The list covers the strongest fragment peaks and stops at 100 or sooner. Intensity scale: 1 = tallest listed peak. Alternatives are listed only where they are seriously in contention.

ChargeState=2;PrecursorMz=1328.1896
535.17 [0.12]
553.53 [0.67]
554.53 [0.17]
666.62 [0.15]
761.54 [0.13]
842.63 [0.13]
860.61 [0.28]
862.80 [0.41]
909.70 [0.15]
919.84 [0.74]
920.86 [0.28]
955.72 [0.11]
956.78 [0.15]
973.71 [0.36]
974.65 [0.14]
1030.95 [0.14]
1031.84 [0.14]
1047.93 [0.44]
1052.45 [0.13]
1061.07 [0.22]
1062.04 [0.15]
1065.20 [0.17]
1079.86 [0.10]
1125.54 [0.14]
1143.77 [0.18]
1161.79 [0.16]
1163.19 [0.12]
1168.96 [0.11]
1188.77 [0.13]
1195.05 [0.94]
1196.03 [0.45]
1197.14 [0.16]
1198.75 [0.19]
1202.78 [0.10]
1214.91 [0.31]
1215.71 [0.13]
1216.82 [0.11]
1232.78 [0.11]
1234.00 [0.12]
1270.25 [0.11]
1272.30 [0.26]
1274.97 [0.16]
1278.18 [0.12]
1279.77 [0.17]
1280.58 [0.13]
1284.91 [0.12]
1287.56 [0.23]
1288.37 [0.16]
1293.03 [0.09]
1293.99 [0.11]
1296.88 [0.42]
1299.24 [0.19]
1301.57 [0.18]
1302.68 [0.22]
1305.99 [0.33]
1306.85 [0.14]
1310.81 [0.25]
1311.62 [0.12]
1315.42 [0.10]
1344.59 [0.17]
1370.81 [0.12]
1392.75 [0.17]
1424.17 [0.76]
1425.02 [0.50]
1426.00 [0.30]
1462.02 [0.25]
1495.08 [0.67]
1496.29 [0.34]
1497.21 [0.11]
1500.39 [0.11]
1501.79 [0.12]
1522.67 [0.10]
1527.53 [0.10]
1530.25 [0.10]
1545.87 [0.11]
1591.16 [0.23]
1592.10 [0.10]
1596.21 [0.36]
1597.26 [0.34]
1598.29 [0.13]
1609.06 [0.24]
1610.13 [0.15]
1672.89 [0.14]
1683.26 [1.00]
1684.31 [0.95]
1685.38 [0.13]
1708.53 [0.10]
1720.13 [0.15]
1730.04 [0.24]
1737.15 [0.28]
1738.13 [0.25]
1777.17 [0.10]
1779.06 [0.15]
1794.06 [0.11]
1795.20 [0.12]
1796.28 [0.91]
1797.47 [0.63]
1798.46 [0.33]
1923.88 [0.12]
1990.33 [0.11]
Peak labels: [(553.53, "y5"), (666.62, "y6 +L"), (862.80, "y8 +PV"), (919.84, "y9 +G"), (1047.93, "y10 +Q"), (1195.05, "y11 +F"), (1424.17, "y13 +TQ"), (1495.08, "y14 +A"), (1596.21, "y15 +T"), (1683.26, "y16 +S"), (1796.28, "y17 +L"), (1125.54, "y21^2"), (1168.96, "y22^2 +S"), (761.54, "b7"), (860.61, "b8 +V"), (973.71, "b9 +L"), (1161.79, "b11 +ST"), (1232.78, "b12 +A"), (1462.02, "b14 +TQ"), (1609.06, "b15 +F"), (1737.15, "b16 +Q"), (1794.06, "b17 +G"), (842.63, "b8-H2O"), (955.72, "b9-H2O"), (1143.77, "b11-H2O"), (554.53, "y5 isotope"), (920.86, "y9 isotope"), (974.65, "b9 isotope"), (1196.03, "y11 isotope"), (1425.02, "y13 isotope"), (1597.26, "y15 isotope"), (1610.13, "b15 isotope"), (1684.31, "y16 isotope"), (1738.13, "b16 isotope"), (1795.20, "b17 isotope"), (1797.47, "y17 isotope")]
Top hit: M(+15.99)GDSQPEVLSTATQFQGPVLPIVPK (very strong)
Elemental formula: C118H191N29O38S; Theoretical neutral mass: 2654.3626 Da; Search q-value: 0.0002; Order taken from the database: M1-D3, Q5-E7, T13-Q14, P18-V19, P21-K25

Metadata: Species sampled: Selaginella moellendorffii. Recorded for this sample: run type: fraction series; material: green tissue; extract: native protein extract, size exclusion chromatography; fraction: SEC fraction 06. Digest: trypsin. The mass spectrometer used for acquisition was Orbitrap Fusion Lumos. Fragment tolerance: 0.5 m/z.